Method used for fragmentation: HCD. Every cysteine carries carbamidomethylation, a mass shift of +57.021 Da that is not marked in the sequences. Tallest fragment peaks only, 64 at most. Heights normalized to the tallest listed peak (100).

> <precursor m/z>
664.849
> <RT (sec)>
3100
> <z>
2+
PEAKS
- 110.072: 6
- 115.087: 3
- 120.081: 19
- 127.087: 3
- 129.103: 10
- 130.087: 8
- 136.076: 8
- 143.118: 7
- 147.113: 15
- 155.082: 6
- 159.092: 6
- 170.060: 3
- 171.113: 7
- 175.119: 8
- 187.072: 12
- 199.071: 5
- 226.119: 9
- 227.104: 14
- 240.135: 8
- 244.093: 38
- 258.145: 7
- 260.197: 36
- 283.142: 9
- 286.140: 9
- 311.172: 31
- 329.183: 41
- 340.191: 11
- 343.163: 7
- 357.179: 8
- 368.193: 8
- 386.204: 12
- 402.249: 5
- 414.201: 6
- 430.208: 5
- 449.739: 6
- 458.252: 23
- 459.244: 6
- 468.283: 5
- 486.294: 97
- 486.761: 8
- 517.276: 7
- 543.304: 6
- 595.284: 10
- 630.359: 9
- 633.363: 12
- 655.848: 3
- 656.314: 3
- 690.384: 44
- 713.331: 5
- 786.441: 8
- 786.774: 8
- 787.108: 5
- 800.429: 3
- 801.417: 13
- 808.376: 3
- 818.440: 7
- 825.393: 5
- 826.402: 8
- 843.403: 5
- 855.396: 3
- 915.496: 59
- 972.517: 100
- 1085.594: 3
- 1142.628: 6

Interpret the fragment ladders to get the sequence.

The precursor sits at m/z 664.849 with charge 2+, so the neutral mass is 1327.683 Da.

y ladder, starting at 19.018 for water plus a proton, read from the C-terminus:
y1 147.113: +128.095 = K
y2 260.197: +113.084 = L/I
y4 486.294: +226.097 = a gap that fits E + P (order open)
y5 633.363: +147.069 = F
y6 690.384: +57.021 = G
y7 818.440: +128.056 = Q
y8 915.496: +97.056 = P
y9 972.517: +57.021 = G
y10 1085.594: +113.077 = L/I
y11 1142.628: +57.034 = G
What is left from the last y ion to MH+: 186.06 = a gap that fits W, or A + D, or E + G (order open)

b series, N-terminal residue first, counted from a proton (1.007):
b? 187.072: +186.065 = a gap that fits W, or A + D, or E + G (order open)
b? 244.093: +57.021 = G
b? 357.179: +113.086 = L/I
b? 414.201: +57.022 = G
b? 843.403: +429.202 = a stretch that the mass alone does not identify

Sequence with mass gaps: (186.065 Da)GLGPQGF(226.097 Da)LK. Leu and Ile weigh the same, so both are written L.

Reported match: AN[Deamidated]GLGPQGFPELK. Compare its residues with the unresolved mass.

186.065 Da is AN[Deamidated], whose residues add up to 186.064.
226.097 Da is PE, whose residues add up to 226.095.
The whole peptide comes to 1327.677 Da, against 1327.683 measured.

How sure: very strong
Marked peaks: 120.081 immonium F; 127.087 int GP-CO; 129.103 y1-H2O; 130.087 y1-NH3; 143.118 int GL-CO; 147.113 y1; 155.082 int GP; 171.113 int GL; 187.072 b2; 226.119 int PQ; 227.104 int PE; 244.093 b3; 260.197 y2; 283.142 int GPQ; 286.140 int N[Deamidated]GL; 329.183 a4; 343.163 int N[Deamidated]GLG; 357.179 b4; 386.204 a5; 414.201 b5; 430.208 int PQGF; 449.739 y8-NH3^2; 458.252 y8^2; 468.283 y4-H2O; 486.294 y4; 486.761 y9^2; 543.304 y10^2; 633.363 y5; 655.848 precursor-H2O^2; 690.384 y6; 800.429 y7-H2O; 801.417 y7-NH3; 818.440 y7; 825.393 b9-H2O; 843.403 b9; 915.496 y8; 972.517 y9; 1085.594 y10; 1142.628 y11